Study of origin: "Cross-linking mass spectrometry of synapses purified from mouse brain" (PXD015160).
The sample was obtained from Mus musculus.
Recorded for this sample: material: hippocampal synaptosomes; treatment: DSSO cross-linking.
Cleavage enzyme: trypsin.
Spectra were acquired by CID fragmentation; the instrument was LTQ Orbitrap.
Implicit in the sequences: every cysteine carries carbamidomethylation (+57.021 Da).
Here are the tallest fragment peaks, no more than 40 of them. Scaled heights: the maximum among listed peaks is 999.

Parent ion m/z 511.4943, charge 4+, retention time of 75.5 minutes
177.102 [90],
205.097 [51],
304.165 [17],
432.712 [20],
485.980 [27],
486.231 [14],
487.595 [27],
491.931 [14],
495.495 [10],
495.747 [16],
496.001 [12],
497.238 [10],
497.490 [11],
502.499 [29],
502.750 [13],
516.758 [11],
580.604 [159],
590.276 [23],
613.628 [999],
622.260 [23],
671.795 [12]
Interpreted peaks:
y9^2	516.758
y10^2	590.276
y14^3	580.604
y15^3	613.628
y16^4	497.238
b2	205.097
b3	304.165
b7^2	432.712
a2	177.102
prec-64^4	495.495
prec-64^4 iso1	495.747
prec-64^4 iso2	496.001
y16^4 iso1	497.490
First choice: GFVRPFCM[Oxidation]AYISADQHK
Est. probability: 0.90
Chemical formula: C91H135N25O25S2
Calculated mass: 2041.9502 Da
Error: -1.0 ppm
Backbone bonds with an ion: 5 of 16
Protein match: Guanine nucleotide exchange protein SMCR8 (Smcr8, Q3UMB5)
Residues: 148-164
Stretches of unproven order: R4-C7, A9-K17